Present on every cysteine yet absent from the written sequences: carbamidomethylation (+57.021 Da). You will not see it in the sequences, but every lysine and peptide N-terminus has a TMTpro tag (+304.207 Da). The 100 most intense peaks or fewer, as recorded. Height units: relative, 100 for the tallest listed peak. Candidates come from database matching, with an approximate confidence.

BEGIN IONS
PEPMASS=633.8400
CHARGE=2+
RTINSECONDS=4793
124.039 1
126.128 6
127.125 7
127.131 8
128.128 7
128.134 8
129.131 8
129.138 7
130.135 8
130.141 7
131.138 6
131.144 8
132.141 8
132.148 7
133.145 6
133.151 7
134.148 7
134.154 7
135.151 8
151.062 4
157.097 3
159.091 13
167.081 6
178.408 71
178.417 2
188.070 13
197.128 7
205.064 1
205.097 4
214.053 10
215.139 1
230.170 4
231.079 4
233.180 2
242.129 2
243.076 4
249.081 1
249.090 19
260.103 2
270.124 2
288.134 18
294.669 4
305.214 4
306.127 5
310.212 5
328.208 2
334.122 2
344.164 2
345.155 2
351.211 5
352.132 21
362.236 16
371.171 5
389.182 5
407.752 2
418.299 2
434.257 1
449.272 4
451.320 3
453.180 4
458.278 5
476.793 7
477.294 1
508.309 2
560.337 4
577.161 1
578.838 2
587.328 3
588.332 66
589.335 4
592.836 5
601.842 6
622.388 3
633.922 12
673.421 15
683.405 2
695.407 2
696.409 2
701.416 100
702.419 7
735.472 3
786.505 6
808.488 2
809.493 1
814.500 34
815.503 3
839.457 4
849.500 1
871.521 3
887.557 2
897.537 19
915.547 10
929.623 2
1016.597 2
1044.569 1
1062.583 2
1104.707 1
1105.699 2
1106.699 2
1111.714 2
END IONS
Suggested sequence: GPELLTM(ox)W
Posterior probability: 99%
Also possible: none
Modified residues: oxidation on M7
Theoretical neutral mass: 1265.6651 Da
Mass error: +0.3 ppm
Bond coverage: 6 of 7
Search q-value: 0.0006
Source protein: Transitional endoplasmic reticulum ATPase (VCP, P55072)
Protein's organism: Homo sapiens
Cleavage: one end was not made by the enzyme
Residues whose order the peaks leave open: P2-E3
Annotated peaks: b4 701.416 | b3 588.332 | b5 814.500 | y2 352.132 | b6-H2O 897.537 | internal TM(ox) 249.090 | y2-CH4SO 288.134 | b1 362.236 | a4 673.421 | Imm-W 159.091 | b6 915.547 | reporter ion 131.144 | reporter ion 128.134 | reporter ion 127.131 | reporter ion 130.135 | reporter ion 132.141 | reporter ion 135.151 | reporter ion 129.131 | reporter ion 132.148 | b4 isotope 702.419 | reporter ion 128.128 | reporter ion 134.154 | reporter ion 130.141 | reporter ion 134.148 | reporter ion 127.125 | reporter ion 133.151 | internal LT-H2O 197.128 | reporter ion 129.138 | reporter ion 133.145 | reporter ion 131.138 | reporter ion 126.128 | precursor-CH4SO(2+) 601.842 | a5 786.505 | y3-CH4SO 389.182 | y1 205.097 | a3 560.337 | b3 isotope 589.335 | whole tag 305.214 | y3 453.180 | internal TM(ox)-H2O 231.079 | b5 isotope 815.503 | b4-H2O 683.405 | b7 1062.583 | y2-H2O 334.122 | a6 887.557 | b7-H2O 1044.569 | internal LT 215.139

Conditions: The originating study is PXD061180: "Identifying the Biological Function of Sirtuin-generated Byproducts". Organism: Homo sapiens. Conditions of this sample: strain: HCT116; material: cell lysate; extract: soluble fraction after 48-58 °C heat gradient; multiplexed treatments: water control, O-acetyl-ADP-ribose, ADP-ribose, nicotinamide, NAD, AMP (1 mM each). Proteolysis: trypsin. For these measurements the instrument was Orbitrap Fusion Lumos and fragmentation was done by HCD.